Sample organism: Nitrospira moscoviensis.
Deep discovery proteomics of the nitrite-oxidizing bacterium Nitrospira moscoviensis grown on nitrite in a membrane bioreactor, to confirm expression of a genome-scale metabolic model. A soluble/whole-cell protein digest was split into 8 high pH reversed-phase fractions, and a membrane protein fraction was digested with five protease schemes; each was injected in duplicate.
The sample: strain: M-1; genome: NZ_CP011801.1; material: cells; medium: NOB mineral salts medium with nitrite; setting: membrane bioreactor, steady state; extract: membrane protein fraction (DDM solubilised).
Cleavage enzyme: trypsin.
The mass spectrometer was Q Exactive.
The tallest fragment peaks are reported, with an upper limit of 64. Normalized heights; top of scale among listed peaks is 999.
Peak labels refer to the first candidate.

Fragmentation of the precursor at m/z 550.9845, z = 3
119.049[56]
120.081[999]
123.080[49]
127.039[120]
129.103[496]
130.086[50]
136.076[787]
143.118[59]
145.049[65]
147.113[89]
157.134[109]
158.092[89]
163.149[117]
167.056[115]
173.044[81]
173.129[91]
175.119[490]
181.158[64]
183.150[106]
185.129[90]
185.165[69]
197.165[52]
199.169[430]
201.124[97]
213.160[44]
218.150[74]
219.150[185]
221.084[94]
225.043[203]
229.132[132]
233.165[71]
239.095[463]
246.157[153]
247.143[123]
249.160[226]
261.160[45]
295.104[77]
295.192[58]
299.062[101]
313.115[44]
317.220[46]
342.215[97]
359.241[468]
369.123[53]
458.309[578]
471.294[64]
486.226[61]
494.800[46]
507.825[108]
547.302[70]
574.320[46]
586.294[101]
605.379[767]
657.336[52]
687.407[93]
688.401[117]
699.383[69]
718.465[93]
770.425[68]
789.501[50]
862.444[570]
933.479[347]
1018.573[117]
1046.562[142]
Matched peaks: 175.119 = y1, 246.157 = y2, 359.241 = y3, 458.309 = y4, 605.379 = y5, 718.465 = y6, 789.501 = y7, 547.302 = b4, 862.444 = b7, 933.479 = b8, 1046.562 = b9, 158.092 = y1-NH3, 229.132 = y2-NH3, 342.215 = y3-NH3, 249.160 = a2, 1018.573 = a9, 157.134 = internal AL-CO, 173.129 = internal LS-CO, 185.129 = internal AL, 185.165 = internal VL-CO, 201.124 = internal LS, 213.160 = internal VL, 219.150 = internal FV-CO, 233.165 = internal LF-CO, 247.143 = internal FV, 261.160 = internal LF, 120.081 = F immonium, 136.076 = Y immonium
ID: YLNRLSDALFVLAR, 99%
Mods: none | Chemical formula: C76H123N21O20 | Calculated mass: 1649.9253 Da | Intensity explained: 64% | Protein: Corrinoid adenosyltransferase (yvqK, A0A0K2GBC6) | Protein's organism: Nitrospira moscoviensis | Precursor neutral mass: 1649.932 Da